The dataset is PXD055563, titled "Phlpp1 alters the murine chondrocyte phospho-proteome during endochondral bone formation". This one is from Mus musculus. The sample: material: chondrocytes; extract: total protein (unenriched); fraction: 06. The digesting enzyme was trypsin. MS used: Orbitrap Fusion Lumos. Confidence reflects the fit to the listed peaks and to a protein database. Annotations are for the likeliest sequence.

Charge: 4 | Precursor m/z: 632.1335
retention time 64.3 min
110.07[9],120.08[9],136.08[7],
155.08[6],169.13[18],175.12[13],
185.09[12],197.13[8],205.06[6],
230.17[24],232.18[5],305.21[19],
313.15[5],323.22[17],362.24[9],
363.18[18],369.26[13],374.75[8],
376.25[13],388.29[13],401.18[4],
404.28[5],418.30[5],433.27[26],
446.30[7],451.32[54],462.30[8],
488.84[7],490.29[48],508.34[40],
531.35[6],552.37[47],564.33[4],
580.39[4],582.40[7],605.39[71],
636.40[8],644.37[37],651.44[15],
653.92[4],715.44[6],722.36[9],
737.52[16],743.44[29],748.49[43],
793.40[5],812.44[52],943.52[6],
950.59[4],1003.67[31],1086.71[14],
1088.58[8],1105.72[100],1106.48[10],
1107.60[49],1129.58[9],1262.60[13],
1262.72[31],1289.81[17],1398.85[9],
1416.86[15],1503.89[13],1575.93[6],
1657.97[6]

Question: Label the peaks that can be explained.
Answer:
ion	m/z
y1 +K(+304.21)	451.32
y2 +T	552.37
y3 +V	651.44
y4 +P	748.49
y4 2+	374.75
b1 +(+304.21)-K(+304.21)	737.52
b1 2+	369.26
b3 2+ +PG	446.30
b5 +LT	1105.72
b7 +PS	1289.81
b10 +QSA	1575.93
b7-H2O 2+	636.40
internal-PSQ	313.15
intact tag	305.21

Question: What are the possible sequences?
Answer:
1. (+304.21)-K(+304.21)PGLTPSQSATTPVTK(+304.21) [99%]

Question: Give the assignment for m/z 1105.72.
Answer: The peak at m/z 1105.72 is the ion b5, which here means the first 5 residues (KPGLT), charge 1+.

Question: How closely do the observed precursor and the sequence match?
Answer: The expected m/z is 632.1334, making the error +0.1 ppm.